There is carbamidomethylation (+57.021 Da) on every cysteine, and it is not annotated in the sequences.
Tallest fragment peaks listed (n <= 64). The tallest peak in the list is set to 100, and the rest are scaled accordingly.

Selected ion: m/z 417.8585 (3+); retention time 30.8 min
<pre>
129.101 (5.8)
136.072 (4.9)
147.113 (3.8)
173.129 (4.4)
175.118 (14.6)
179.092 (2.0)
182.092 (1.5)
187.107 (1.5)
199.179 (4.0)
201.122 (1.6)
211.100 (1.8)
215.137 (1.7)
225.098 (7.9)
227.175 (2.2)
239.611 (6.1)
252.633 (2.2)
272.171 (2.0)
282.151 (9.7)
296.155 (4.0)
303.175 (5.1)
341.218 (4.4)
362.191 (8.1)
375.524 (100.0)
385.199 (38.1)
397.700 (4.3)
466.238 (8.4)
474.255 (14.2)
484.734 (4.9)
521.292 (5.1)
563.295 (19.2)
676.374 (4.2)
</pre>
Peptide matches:
- S[+79.9663]HDRLPYQR (high)
Modifications: phosphorylation on S1 | Elemental formula: C50H79N18O18P | Calculated mass: 1250.5557 Da | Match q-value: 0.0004 | Source protein: Dual specificity protein kinase CLK3 (CLK3, P49761) | Organism: Homo sapiens | Neutral mass: 1250.554 Da
Fragment annotation:
y1: 175.118
b4-H3PO4^2: 239.611
y4^2: 282.151
b5-H3PO4^2: 296.155
y2: 303.175
y8^3: 362.191
prec-H3PO4^3: 385.199
y3: 466.238
y7^2: 474.255
y4: 563.295
y5: 676.374

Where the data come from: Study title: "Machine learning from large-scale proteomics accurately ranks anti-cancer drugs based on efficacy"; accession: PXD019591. The specimen is from Homo sapiens. Recorded for this sample: material: cancer cell line. The digesting enzyme was trypsin. The experiment used Q Exactive Plus as its mass spectrometer.